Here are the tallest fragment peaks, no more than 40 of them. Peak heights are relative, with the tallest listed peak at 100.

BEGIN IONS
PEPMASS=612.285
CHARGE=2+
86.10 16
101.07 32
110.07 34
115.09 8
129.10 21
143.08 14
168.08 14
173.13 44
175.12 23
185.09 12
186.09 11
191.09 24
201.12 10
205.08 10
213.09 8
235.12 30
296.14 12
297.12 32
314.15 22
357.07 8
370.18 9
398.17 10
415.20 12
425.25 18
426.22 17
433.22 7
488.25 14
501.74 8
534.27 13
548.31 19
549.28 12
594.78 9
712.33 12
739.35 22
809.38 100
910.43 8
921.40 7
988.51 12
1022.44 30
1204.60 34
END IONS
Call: QGQTPPTHTAAD (probable, 90%)
Modifications: none
Chemical formula: C50H78N16O20
Explained intensity: 47%
Backbone bonds with an ion: 5 of 11
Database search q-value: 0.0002
Protein's organism: Streptomyces rimosus
Precursor neutral mass: 1222.555 Da
Order not fixed by the main ion series: Q1-G2, P6-A10, A11-D12
Ion assignments: 101.07 a1+ | 110.07 imm H | 115.09 internal-AA-CO | 143.08 internal-AA | 168.08 b2-H2O+ | 186.09 b2+ | 205.08 y2+ | 296.14 b3-H2O+ | 297.12 b3-NH3+ | 314.15 b3+ | 398.17 b4-NH3+ | 415.20 b4+ | 433.22 internal-PPTH | 501.74 b10-NH3++ | 534.27 internal-PPTHT | 712.33 y7+ | 809.38 y8+ | 910.43 y9+

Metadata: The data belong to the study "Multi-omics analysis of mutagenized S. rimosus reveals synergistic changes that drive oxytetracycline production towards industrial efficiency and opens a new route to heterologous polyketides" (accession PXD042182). The sample was taken from Streptomyces rimosus subsp. rimosus. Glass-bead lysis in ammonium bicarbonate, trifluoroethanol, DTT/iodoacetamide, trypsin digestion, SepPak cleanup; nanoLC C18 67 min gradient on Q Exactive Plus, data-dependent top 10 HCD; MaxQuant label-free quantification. Sample details: material: cells. Proteolysis was carried out with trypsin. These are deconvoluted peaks, so an ion of higher charge, the precursor included, can appear at its 1+ m/z.